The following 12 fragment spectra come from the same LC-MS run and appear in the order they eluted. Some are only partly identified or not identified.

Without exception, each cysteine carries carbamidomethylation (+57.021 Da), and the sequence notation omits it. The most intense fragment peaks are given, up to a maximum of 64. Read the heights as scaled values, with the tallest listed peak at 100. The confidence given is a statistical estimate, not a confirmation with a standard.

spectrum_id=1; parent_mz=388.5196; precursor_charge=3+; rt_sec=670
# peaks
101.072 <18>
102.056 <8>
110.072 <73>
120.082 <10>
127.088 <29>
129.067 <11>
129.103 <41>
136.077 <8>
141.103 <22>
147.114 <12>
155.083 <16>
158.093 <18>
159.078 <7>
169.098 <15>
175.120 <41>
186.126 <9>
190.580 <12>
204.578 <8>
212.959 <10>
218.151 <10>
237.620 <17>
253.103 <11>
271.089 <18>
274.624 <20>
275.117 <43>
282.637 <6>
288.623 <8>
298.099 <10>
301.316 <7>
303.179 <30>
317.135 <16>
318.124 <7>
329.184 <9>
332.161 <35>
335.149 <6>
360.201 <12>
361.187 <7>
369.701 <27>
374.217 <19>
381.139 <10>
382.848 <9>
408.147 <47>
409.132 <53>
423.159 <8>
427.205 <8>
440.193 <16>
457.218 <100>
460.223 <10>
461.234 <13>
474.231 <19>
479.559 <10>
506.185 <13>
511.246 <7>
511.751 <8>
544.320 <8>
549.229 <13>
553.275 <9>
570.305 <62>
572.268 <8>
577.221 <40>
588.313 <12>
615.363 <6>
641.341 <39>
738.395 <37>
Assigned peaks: 175.120 [y1], 303.179 [y2], 360.201 [y3], 457.218 [y4], 570.305 [y5], 641.341 [y6], 738.395 [y7], 369.701 [y7++], 158.093 [y1-NH3], 440.193 [y4-NH3], 553.275 [y5-NH3], 361.187 [y7-NH3++], 271.089 [b2-H2O], 408.147 [b3-H2O], 409.132 [b3-NH3], 204.578 [b3-H2O++], 506.185 [b4-NH3], 253.103 [b4-H2O++], 577.221 [b5-NH3], 288.623 [b5-H2O++], 101.072 [a1], 382.848 [p-NH3+++], 141.103 [int. PA-CO], 169.098 [int. PA], 298.099 [int. CH], 110.072 [immonium H]
First choice: QCHPALD[-18.0106]GQR, 0.90
Precursor error: +5.8 ppm; Stretches of unproven order: Q1-H3

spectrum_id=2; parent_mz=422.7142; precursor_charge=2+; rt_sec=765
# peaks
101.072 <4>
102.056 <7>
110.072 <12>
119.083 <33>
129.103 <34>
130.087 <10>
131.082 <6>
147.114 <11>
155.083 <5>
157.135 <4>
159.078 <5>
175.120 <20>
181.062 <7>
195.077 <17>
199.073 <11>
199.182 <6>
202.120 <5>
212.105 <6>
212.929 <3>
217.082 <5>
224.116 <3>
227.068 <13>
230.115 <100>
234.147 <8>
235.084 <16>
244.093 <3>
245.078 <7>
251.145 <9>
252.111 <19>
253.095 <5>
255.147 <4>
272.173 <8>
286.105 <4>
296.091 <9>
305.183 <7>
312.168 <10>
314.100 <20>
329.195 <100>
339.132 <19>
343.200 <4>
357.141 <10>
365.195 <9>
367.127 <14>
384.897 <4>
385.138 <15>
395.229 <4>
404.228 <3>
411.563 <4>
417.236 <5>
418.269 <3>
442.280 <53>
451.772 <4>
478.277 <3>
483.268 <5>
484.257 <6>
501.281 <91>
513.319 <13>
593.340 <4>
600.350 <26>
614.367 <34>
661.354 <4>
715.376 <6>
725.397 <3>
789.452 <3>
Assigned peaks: 175.120 [y1], 272.173 [y2], 329.195 [y3], 442.280 [y4], 513.319 [y5], 600.350 [y6], 715.376 [y7], 245.078 [b2], 255.147 [y2-NH3], 312.168 [y3-NH3], 227.068 [b2-H2O], 314.100 [b3-H2O], 385.138 [b4-H2O], 102.056 [a1], 217.082 [a2]
First choice: EDSAIGPR, 0.99
Precursor error: +6.2 ppm; Termini: one end was not made by the enzyme; Stretches of unproven order: none

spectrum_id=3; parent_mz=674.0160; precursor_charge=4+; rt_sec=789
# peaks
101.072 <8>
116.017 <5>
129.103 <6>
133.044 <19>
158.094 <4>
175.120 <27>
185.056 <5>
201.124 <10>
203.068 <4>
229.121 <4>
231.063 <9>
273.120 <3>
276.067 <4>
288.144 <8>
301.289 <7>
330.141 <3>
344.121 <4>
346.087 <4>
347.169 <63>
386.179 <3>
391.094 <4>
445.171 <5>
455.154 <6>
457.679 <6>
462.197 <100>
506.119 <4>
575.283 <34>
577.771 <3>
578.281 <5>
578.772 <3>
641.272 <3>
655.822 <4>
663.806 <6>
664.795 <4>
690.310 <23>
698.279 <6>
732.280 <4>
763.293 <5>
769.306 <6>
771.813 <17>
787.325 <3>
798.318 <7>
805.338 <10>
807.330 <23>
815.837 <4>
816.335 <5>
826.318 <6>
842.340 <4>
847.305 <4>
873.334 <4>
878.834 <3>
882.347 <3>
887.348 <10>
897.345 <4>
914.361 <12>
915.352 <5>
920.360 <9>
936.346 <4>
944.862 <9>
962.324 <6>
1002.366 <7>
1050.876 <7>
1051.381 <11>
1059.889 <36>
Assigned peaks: 175.120 [y1], 347.169 [y3], 462.197 [y4], 575.283 [y5], 288.144 [y5++], 690.310 [y6], 805.338 [y7], 920.360 [y8], 826.318 [y15++], 455.154 [b4], 698.279 [b6], 914.361 [b8], 457.679 [b8++], 771.813 [b14++], 807.330 [b15++], 887.348 [b16++], 944.862 [b17++], 1002.366 [b18++], 1059.889 [b19++], 158.094 [y1-NH3], 273.120 [y2-NH3], 330.141 [y3-NH3], 445.171 [y4-NH3], 787.325 [y7-H2O], 763.293 [b14-NH3++], 798.318 [b15-H2O++], 878.834 [b16-NH3++], 936.346 [b17-NH3++], 1050.876 [b19-H2O++], 1051.381 [b19-NH3++], 201.124 [int. DI-CO], 203.068 [int. DD-CO], 229.121 [int. DI], 231.063 [int. DD], 276.067 [int. CD], 386.179 [int. DGRG], 391.094 [int. CDD], 506.119 [int. CDDD], 101.072 [immonium Q], 133.044 [immonium C(cam)]
First choice: ND[-18.0106]DQKDTDQDGRGDACDDDIDGDR, 0.35; else NDD[-18.0106]QKDTDQDGRGDACDDDIDGDR, 0.35; else NDDQKD[-18.0106]TDQDGRGDACDDDIDGDR, 0.10; else NDDQKDTD[-18.0106]QDGRGDACDDDIDGDR, 0.05; else something unlisted, 0.15

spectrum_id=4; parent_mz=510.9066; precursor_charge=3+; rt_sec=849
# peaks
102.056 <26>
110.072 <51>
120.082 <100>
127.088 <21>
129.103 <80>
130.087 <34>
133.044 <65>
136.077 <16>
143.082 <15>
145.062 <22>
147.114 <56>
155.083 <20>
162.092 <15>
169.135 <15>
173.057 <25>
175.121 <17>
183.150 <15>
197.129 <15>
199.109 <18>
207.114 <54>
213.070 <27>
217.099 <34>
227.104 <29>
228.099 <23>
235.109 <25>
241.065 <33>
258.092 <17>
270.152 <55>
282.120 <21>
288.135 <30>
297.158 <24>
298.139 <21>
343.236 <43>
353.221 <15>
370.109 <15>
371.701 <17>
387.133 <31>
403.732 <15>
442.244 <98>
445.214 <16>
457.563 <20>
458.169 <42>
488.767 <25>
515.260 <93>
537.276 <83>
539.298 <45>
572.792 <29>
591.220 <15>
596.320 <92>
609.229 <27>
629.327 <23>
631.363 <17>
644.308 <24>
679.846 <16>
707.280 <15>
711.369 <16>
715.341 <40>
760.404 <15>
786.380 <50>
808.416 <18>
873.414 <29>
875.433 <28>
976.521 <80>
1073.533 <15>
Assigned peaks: 147.114 [y1], 343.236 [y3], 631.363 [y5], 760.404 [y6], 875.433 [y7], 1073.533 [y9], 537.276 [y9++], 572.792 [y10++], 457.563 [y12+++], 258.092 [b2], 387.133 [b3], 458.169 [b4], 129.103 [y1-H2O], 130.087 [y1-NH3], 371.701 [y6-H2O++], 133.044 [a1], 298.139 [int. PEA], 102.056 [immonium E]
First choice: CPEAPTDECKPVK, 0.99
Precursor error: +8.2 ppm; Termini: one end was not made by the enzyme; Stretches of unproven order: P5-T6, C9-K10, P11-V12

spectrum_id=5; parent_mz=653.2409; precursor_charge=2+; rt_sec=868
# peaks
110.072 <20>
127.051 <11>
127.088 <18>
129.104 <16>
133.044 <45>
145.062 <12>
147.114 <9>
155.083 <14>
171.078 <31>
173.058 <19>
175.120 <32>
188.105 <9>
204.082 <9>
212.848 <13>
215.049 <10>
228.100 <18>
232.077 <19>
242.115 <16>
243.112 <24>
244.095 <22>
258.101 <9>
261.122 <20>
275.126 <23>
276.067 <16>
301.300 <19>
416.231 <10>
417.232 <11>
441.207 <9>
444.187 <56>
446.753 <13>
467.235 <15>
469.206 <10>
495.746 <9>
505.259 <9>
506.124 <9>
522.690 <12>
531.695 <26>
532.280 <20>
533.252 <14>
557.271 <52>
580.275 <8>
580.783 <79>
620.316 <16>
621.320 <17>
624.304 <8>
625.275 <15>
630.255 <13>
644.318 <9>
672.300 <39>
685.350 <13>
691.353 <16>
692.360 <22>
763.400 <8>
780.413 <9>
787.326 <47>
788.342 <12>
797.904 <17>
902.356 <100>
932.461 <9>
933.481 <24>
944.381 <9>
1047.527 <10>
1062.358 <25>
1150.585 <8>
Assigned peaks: 175.120 [y1], 444.187 [y4], 557.271 [y5], 672.300 [y6], 787.326 [y7], 902.356 [y8], 531.695 [y9++], 173.058 [b2], 244.095 [b3], 522.690 [y9-H2O++], 145.062 [a2], 506.124 [int. CDDD], 133.044 [immonium C(cam)]
First choice: GDACDDDID[-18.0106]GDR, 0.45; else GDACDDDIDGD[-18.0106]R, 0.45

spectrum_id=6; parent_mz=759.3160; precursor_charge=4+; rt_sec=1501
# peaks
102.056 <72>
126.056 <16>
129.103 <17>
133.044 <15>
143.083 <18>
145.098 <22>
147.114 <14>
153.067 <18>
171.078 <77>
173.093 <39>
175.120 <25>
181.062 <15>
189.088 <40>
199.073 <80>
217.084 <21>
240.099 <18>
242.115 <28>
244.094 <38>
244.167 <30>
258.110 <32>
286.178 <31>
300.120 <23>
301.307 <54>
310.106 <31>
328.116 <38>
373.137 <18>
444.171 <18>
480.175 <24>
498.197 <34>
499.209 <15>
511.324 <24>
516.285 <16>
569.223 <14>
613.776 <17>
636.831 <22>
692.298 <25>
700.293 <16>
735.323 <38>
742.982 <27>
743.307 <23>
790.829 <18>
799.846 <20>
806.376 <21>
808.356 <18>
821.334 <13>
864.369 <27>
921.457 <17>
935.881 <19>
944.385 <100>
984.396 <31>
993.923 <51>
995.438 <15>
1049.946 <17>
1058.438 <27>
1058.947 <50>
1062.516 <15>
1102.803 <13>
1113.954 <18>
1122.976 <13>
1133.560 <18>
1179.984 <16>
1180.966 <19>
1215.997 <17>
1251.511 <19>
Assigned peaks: 175.120 [y1], 692.298 [y5], 821.334 [y6], 984.396 [y7], 613.776 [y9++], 735.323 [y11++], 799.846 [y12++], 864.369 [y13++], 944.385 [y14++], 993.923 [y15++], 1058.438 [y16++], 1179.984 [y18++], 217.084 [b2], 935.881 [y14-NH3++], 1113.954 [y17-NH3++], 199.073 [b2-H2O], 328.116 [b3-H2O], 102.056 [a1], 189.088 [a2], 143.083 [int. AA], 145.098 [int. TA-CO], 173.093 [int. TA], 240.099 [int. QE-H2O], 244.094 [int. DQ], 258.110 [int. QE], 373.137 [int. DQE], 444.171 [int. ADQE], 133.044 [immonium C(cam)], 1058.947 [y16++ M+1]
First choice: ESESTAADQEVCEEGWNKYQ[+0.9840]GHCYR, 0.95
Precursor error: +6.8 ppm; Stretches of unproven order: E1-S2, E3-A7, D8-Q9, G15-W16, N17-K18, G21-Y24

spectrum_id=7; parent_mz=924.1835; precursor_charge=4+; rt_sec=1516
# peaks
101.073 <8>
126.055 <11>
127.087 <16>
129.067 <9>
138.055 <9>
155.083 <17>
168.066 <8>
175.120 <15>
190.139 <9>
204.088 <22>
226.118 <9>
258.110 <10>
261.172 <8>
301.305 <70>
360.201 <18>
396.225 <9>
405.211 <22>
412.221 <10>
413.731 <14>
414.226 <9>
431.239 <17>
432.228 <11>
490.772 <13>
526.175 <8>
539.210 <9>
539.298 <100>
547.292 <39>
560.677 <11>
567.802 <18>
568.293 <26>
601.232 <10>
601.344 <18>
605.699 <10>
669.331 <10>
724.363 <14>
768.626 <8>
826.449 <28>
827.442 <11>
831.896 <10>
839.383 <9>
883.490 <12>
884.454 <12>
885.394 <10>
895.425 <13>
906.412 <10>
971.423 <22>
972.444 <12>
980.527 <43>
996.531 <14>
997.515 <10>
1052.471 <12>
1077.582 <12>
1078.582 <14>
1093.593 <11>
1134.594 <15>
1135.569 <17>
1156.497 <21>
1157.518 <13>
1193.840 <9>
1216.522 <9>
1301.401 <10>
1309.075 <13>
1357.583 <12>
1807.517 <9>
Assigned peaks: 175.120 [y1], 360.201 [y3], 431.239 [y4], 601.344 [y6], 826.449 [y8], 413.731 [y8++], 883.490 [y9], 980.527 [y10], 490.772 [y10++], 1077.582 [y11], 539.298 [y11++], 1134.594 [y12], 567.802 [y12++], 129.067 [b2], 258.110 [b3], 669.331 [b7], 1309.075 [b29++], 1357.583 [b30++], 405.211 [y8-NH3++], 101.073 [a2], 226.118 [int. GPA], 396.225 [int. LQGP], 412.221 [int. P[+15.9949]GLQ], 1078.582 [y11 M+1]
First choice: AGEP[+15.9949]GLQGPAGPP[+15.9949]GEKGEP[+15.9949]GDDGPSGAEGPPGPQGLAGQR, 0.25; else something unlisted, 0.75

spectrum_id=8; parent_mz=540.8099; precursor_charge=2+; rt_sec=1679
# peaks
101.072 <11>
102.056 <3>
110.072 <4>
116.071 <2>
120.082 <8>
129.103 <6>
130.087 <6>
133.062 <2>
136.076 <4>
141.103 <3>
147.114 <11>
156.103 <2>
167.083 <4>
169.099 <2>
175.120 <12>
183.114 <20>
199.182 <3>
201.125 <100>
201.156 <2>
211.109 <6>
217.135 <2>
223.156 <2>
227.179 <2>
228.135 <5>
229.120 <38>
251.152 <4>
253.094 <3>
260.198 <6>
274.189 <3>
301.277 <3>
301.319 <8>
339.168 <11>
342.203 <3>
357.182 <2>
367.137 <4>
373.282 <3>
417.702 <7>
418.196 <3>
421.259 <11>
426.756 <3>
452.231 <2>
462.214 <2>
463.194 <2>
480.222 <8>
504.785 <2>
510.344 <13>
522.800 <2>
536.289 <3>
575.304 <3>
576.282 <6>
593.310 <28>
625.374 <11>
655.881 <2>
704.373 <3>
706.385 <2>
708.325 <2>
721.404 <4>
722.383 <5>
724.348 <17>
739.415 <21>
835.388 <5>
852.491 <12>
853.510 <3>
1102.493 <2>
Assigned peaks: 147.114 [y1], 260.198 [y2], 373.282 [y3], 510.344 [y4], 625.374 [y5], 739.415 [y6], 852.491 [y7], 426.756 [y7++], 229.120 [b2], 342.203 [b3], 708.325 [b6], 129.103 [y1-H2O], 130.087 [y1-NH3], 722.383 [y6-NH3], 211.109 [b2-H2O], 201.125 [a2], 199.182 [int. LL-CO], 223.156 [int. HI-CO], 227.179 [int. LL], 228.135 [int. LN], 251.152 [int. HI], 253.094 [int. N[+0.9840]H], 367.137 [int. NN[+0.9840]H], 480.222 [int. LNN[+0.9840]H], 110.072 [immonium H]
First choice: DLLNN[+0.9840]HILK, 0.98
Precursor error: +7.2 ppm; Stretches of unproven order: D1-L2

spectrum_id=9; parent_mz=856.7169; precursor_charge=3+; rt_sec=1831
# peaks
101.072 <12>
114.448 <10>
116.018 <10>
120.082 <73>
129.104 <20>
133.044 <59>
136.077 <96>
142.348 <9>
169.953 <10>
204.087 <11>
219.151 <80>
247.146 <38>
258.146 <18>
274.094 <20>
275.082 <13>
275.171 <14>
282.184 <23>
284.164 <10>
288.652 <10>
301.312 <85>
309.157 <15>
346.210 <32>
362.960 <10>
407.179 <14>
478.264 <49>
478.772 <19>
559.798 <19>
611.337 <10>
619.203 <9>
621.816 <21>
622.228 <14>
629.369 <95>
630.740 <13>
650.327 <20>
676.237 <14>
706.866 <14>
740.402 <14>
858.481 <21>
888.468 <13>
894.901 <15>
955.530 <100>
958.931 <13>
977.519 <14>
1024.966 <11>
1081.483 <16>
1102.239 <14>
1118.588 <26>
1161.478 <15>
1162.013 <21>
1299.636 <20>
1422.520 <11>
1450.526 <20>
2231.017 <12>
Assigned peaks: 275.171 [y2], 346.210 [y3], 629.369 [y6], 858.481 [y8], 955.530 [y9], 478.264 [y9++], 1118.588 [y10], 559.798 [y10++], 958.931 [y17++], 1081.483 [y19++], 1161.478 [y20++], 247.146 [b2], 407.179 [b3], 1450.526 [b12], 129.104 [y1-H2O], 258.146 [y2-NH3], 740.402 [y7-NH3], 219.151 [a2], 275.082 [int. CN], 284.164 [int. PSV], 101.072 [immonium Q], 120.082 [immonium F], 133.044 [immonium C(cam)], 136.077 [immonium Y]
First choice: VFCNMETGETCVYPTQPSVAQK with a sodium ion in place of a proton (+21.982 Da) (unlocalised), 0.40; else something unlisted, 0.60

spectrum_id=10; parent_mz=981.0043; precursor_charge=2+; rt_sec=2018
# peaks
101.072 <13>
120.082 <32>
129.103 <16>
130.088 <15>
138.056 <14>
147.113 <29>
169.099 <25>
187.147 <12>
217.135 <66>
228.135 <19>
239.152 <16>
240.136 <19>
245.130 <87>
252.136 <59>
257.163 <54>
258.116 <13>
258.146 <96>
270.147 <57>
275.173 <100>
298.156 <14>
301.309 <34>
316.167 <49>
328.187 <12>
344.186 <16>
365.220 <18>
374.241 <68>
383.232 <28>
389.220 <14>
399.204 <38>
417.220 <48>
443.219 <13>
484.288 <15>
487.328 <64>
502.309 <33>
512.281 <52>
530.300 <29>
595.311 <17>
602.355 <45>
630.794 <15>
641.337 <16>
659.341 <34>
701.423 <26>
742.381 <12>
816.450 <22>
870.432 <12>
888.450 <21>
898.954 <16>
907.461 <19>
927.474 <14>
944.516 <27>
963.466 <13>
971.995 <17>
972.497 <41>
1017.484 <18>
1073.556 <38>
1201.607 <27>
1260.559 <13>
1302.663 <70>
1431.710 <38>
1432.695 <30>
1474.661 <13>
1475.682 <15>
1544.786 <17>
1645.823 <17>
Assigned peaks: 147.113 [y1], 275.173 [y2], 374.241 [y3], 487.328 [y4], 602.355 [y5], 701.423 [y6], 816.450 [y7], 944.516 [y8], 1073.556 [y9], 1201.607 [y10], 1302.663 [y11], 1431.710 [y12], 1544.786 [y13], 1645.823 [y14], 907.461 [y16++], 245.130 [b2], 316.167 [b3], 417.220 [b4], 530.300 [b5], 659.341 [b6], 888.450 [b8], 1017.484 [b9], 1260.559 [b11], 1474.661 [b13], 129.103 [y1-H2O], 130.088 [y1-NH3], 257.163 [y2-H2O], 258.146 [y2-NH3], 927.474 [y8-NH3], 898.954 [y16-NH3++], 298.156 [b3-H2O], 399.204 [b4-H2O], 512.281 [b5-H2O], 641.337 [b6-H2O], 742.381 [b7-H2O], 870.432 [b8-H2O], 217.135 [a2], 389.220 [a4], 971.995 [p-H2O++], 972.497 [p-NH3++], 169.099 [int. PA], 228.135 [int. VQ], 252.136 [int. PAT-H2O], 270.147 [int. PAT], 328.187 [int. VDL], 344.186 [int. TLE], 383.232 [int. PATL], 443.219 [int. DVDL], 101.072 [immonium Q], 120.082 [immonium F]
First choice: FPATLETQEQDVDLVQK, 0.99
Precursor error: +7.7 ppm; Termini: one end was not made by the enzyme; Stretches of unproven order: none

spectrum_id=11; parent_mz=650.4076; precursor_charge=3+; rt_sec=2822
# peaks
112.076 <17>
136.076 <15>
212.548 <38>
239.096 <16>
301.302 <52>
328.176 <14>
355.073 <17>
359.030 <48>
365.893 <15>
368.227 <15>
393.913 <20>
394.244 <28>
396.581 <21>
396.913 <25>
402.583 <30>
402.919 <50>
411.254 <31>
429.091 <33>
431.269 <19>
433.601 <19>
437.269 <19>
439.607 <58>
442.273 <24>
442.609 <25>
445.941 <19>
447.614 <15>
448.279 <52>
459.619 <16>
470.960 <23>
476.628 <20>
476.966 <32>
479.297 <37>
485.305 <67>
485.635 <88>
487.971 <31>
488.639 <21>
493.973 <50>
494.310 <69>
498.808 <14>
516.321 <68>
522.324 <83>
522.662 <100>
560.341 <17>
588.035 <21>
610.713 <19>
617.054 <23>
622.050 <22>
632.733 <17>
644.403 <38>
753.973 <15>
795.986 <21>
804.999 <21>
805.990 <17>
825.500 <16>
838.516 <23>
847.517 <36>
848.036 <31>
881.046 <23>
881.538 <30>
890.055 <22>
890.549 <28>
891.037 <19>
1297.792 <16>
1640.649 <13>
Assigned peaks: -
First choice: no confident match

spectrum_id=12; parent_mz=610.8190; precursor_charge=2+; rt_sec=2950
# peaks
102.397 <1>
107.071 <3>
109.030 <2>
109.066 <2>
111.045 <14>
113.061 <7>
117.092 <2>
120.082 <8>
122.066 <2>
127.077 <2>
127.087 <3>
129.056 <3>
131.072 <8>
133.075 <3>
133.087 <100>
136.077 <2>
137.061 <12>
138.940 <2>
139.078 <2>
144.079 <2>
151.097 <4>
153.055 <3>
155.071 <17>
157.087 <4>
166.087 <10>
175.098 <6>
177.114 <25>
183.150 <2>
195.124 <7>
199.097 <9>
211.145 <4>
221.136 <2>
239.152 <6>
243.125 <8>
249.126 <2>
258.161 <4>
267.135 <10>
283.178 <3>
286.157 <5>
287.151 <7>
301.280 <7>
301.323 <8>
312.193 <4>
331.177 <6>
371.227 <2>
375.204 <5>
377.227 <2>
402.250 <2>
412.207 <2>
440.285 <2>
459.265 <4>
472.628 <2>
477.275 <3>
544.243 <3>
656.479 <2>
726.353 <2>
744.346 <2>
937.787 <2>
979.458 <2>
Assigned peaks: 166.087 [y1], 267.135 [y2], 477.275 [y4], 286.157 [b2], 544.243 [b4], 249.126 [y2-H2O], 459.265 [y4-H2O], 726.353 [b6-H2O], 258.161 [a2], 120.082 [immonium F]
First choice: VWEEVTPLTF, 0.85; else something unlisted, 0.15
Precursor error: +9.0 ppm; Termini: one end was not made by the enzyme; Stretches of unproven order: V1-W2, V5-T6, P7-L8

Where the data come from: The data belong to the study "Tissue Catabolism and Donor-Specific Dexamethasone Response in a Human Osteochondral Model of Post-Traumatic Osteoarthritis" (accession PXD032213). The sample originates from Homo sapiens. Sample details: material: explant culture medium; clinical group: normal (Collins grade 0-1); treatment: mechanical injury + TNF-alpha/IL-6/sIL-6R; dose: 60% strain impact; 25 ng/mL TNF-alpha + 50 ng/mL IL-6 + 250 ng/mL sIL-6R; time: pooled medium days 3-21; medium: low-glucose phenol red-free DMEM. Proteolytic enzyme: trypsin. Data were collected with HCD fragmentation on Q Exactive HF-X.